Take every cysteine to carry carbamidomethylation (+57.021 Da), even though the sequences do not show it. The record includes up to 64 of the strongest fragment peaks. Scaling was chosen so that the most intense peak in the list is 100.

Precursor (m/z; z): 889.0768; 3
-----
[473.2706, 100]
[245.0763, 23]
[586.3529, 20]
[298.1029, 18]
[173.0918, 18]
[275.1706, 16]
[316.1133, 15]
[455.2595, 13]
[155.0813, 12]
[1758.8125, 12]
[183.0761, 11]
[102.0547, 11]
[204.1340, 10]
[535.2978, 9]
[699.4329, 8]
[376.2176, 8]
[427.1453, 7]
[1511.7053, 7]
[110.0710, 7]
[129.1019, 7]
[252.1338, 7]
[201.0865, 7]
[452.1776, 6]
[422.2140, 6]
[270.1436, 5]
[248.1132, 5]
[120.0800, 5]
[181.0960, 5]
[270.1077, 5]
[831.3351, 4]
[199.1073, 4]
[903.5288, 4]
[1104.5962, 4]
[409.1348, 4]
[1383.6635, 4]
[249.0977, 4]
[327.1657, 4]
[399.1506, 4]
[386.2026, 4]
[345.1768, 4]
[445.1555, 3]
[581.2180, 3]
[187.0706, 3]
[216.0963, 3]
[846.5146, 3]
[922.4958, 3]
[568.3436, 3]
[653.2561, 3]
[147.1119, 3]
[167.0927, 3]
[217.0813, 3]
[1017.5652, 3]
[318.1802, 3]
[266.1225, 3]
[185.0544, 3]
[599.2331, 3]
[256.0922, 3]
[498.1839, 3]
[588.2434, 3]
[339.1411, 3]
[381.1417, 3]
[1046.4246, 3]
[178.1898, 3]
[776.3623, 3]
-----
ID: EADEATNYNSHNSQSNGFLLPTAGK
Est. probability: 0.99
Modified residues: none
Molecular formula: C112H169N33O43
Calculated monoisotopic mass: 2664.2052 Da
Precursor mass error: +1.3 ppm
Matched intensity: 75%
Bonds covered: 14 of 24
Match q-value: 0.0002
Precursor neutral mass: 2664.209 Da
Order not fixed by the main ion series: E1-A2, A5-Q14
Explained peaks:
102.05	a1
110.07	imm. H
120.08	imm. F
129.10	y1-H2O
147.11	y1
173.09	a2
181.10	internal-PT-H2O
183.08	b2-H2O
187.07	internal-AD
199.11	internal-PT
201.09	b2
204.13	y2
216.10	internal-TN
217.08	internal-DE-CO
245.08	internal-DE
252.13	internal-PTA-H2O
270.14	internal-PTA
275.17	y3
298.10	b3-H2O
316.11	b3
318.18	internal-GFL
327.17	internal-PTAG
339.14	internal-NSH
376.22	y4
427.15	b4-H2O
445.16	b4
455.26	y5-H2O
473.27	y5
498.18	b5-H2O
568.34	y6-H2O
586.35	y6
599.23	b6-H2O
699.43	y7
846.51	y8
903.53	y9
1017.57	y10
1104.60	y11

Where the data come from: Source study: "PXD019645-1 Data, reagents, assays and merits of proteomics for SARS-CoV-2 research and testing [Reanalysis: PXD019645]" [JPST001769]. Protein cleavage by trypsin. Acquisition was done on Orbitrap Fusion Lumos.